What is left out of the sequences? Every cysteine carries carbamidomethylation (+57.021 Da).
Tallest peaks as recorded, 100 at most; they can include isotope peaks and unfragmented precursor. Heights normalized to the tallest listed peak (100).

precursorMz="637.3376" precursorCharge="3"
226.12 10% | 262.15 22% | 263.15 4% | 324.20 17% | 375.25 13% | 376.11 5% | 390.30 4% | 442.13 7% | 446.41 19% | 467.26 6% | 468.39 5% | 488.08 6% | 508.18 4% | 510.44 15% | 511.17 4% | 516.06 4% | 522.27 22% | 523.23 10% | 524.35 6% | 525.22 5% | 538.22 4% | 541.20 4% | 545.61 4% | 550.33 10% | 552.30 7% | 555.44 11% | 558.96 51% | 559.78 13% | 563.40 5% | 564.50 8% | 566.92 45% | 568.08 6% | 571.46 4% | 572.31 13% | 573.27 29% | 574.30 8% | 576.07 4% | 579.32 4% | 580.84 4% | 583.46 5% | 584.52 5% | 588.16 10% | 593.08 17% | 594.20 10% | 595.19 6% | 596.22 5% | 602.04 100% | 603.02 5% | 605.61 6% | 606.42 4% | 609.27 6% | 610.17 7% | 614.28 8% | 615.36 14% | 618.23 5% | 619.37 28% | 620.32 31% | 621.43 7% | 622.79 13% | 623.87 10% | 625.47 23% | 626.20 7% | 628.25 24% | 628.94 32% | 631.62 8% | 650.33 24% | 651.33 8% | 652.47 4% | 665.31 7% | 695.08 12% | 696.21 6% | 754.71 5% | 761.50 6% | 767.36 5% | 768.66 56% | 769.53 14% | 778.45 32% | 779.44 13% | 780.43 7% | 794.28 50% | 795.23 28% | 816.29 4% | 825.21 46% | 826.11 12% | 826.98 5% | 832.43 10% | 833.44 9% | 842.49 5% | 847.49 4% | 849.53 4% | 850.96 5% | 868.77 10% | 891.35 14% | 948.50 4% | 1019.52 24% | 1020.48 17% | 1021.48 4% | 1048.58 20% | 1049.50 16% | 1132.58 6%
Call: PILPEDEPQLQQFISR 0.99
PTMs: none | Theoretical neutral mass: 1908.9945 Da | Error: -1.9 ppm | Backbone bonds with an ion: 10 of 15 | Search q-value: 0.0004 | Taxon: Escherichia coli | Observed mass: 1908.991 Da | Order not fixed by the main ion series: P1-L3, P4-E5, P8-L10
Peak labels:
y2: 262.15
b3: 324.20
y3: 375.25
b8++ or y7++: 446.41
y8++ or b9++: 510.44
y4: 522.27
y4 M+1: 523.23
b5: 550.33
y9++: 558.96
b10++: 566.92
y10-H2O++: 614.28
y5: 650.33
y5 M+1: 651.33
b6: 665.31
b12++: 695.08
b13++: 768.66
y6: 778.45
y6 M+1: 779.44
b7 or y13++: 794.28
b14++: 825.21
b15++: 868.77
b8 or y7: 891.35
y8 or b9: 1019.52
b10: 1132.58

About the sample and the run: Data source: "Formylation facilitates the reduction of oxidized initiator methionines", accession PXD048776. The sample material stems from Escherichia coli. Proteolytic enzyme: trypsin. The fragmentation method was CID. Expect fragment mass errors of up to 0.5 m/z.